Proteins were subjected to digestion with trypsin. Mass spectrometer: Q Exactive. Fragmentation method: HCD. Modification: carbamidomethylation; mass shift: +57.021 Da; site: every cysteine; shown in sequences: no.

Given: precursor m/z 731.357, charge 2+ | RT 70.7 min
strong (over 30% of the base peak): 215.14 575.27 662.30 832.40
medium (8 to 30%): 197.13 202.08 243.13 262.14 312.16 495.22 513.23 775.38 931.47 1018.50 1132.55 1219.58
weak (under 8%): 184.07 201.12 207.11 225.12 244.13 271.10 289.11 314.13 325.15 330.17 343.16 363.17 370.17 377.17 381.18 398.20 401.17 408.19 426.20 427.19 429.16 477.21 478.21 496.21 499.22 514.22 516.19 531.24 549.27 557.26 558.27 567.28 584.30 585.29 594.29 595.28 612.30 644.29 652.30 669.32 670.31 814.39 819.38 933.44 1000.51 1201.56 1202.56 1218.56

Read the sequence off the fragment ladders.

The precursor at m/z 731.357 with charge 2+ has a neutral mass of 1460.699 Da.

The y-ion series, read from the C-terminus, with a start of 19.018 (water plus a proton):
y2 262.14: +243.12 = a gap (could be D + K, or R + S, in either order)
y3 377.17: +115.03 = D
y4 478.21: +101.04 = T
y5 575.27: +97.06 = P
y6 662.30: +87.03 = S
y7 775.38: +113.08 = L/I
y8 832.40: +57.02 = G
y9 931.47: +99.07 = V
y10 1018.50: +87.03 = S
y11 1132.55: +114.05 = N
y12 1219.58: +87.03 = S
From the last y ion to the whole peptide (MH+): 242.13 = a gap (could be E + L/I, or K + N, in either order)

b ladder as read from the N-terminus, with a proton (1.007) as the base:
b2 243.13: +242.12 = a gap (could be E + L/I, or K + N, in either order)
b3 330.17: +87.04 = S
b5 531.24: +201.07 = a gap (could be N + S, in either order)

These steps get as far as [gap 242.12]SNSVGLSPTD[gap 243.12], leaving the gaps open. L stands for leucine or isoleucine, which have the same mass.

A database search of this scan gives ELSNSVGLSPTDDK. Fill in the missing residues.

242.12 Da is EL, whose residues add up to 242.127.
243.12 Da is DK, whose residues add up to 243.122.
Calculated mass 1460.699 Da; observed 1460.699 Da.

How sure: 99%
Ion assignments: internal SN-H2O = 184.07, internal LS = 201.12, internal SN = 202.08, a2+ = 215.14, b2-H2O+ = 225.12, b2+ = 243.13, y2-H2O+ = 244.13, y2+ = 262.14, internal SNS-H2O = 271.10, internal SNS = 289.11, b3-H2O+ = 312.16, internal PTD = 314.13, b3+ = 330.17, y3+ = 377.17, internal SPTD = 401.17, b4-H2O+ = 426.20, internal PTDD = 429.16, y4+ = 478.21, b5-H2O+ = 513.23, b5+ = 531.24, y5-H2O+ = 557.26, y5+ = 575.27, b6-H2O+ = 612.30, y6-H2O+ = 644.29, y6+ = 662.30, b7-H2O+ = 669.32, b7-NH3+ = 670.31, y7+ = 775.38, y8-H2O+ = 814.39, y8+ = 832.40, y9+ = 931.47, y10+ = 1018.50, y11+ = 1132.55, y12-H2O+ = 1201.56, y12-NH3+ = 1202.56, y12+ = 1219.58